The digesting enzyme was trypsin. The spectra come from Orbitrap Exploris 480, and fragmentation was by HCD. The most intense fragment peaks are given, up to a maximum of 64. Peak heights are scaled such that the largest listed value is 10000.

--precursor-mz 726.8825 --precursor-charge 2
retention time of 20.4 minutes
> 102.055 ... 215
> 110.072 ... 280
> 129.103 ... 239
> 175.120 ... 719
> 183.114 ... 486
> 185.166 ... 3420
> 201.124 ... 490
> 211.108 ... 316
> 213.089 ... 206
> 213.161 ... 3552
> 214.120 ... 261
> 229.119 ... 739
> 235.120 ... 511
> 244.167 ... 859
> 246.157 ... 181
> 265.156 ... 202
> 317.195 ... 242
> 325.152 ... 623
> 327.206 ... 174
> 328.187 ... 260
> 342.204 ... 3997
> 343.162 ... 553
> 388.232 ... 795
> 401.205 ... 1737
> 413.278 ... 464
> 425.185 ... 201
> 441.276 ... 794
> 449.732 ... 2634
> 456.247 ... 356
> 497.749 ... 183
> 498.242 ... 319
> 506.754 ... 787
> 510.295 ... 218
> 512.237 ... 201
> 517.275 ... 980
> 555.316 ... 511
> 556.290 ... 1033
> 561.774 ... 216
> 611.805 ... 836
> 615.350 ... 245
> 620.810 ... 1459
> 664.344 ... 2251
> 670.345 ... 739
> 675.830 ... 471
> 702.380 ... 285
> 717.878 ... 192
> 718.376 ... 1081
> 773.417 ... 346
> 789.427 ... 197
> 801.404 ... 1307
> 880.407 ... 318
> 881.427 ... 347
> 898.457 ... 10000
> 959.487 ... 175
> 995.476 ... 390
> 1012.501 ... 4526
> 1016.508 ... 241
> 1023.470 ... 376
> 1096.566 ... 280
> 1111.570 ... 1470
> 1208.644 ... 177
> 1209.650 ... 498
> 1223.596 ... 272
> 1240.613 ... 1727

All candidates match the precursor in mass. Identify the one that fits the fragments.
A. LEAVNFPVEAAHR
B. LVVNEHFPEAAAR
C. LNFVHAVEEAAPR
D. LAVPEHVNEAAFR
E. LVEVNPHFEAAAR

Candidate E. Count of matched b and y ions: 2 for A, 12 for B, 2 for C, 3 for D and 22 for E.

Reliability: 0.90
Assignments: 175.120 [y1] | 246.157 [y2] | 317.195 [y3] | 388.232 [y4] | 517.275 [y5] | 664.344 [y6] | 801.404 [y7] | 401.205 [y7++] | 898.457 [y8] | 449.732 [y8++] | 1012.501 [y9] | 506.754 [y9++] | 1111.570 [y10] | 556.290 [y10++] | 1240.613 [y11] | 620.810 [y11++] | 670.345 [y12++] | 213.161 [b2] | 342.204 [b3] | 441.276 [b4] | 555.316 [b5] | 789.427 [b7] | 881.427 [y8-NH3] | 995.476 [y9-NH3] | 497.749 [y9-H2O++] | 498.242 [y9-NH3++] | 1223.596 [y11-NH3] | 611.805 [y11-H2O++] | 185.166 [a2] | 413.278 [a4] | 717.878 [precursor-H2O++] | 718.376 [precursor-NH3++] | 201.124 [internal VE-CO] | 211.108 [internal VE-H2O] | 214.120 [internal VN] | 229.119 [internal VE] | 235.120 [internal PH] | 325.152 [internal EVN-H2O] | 328.187 [internal VEV] | 343.162 [internal EVN] | 102.055 [immonium E] | 110.072 [immonium H]
Likely co-fragmented peptide: WHAETPSAPDAGGEASPETLR (3+), giving 615.350 [y5] | 702.380 [y6] | 773.417 [y7] | 959.487 [y9] | 1016.508 [y10]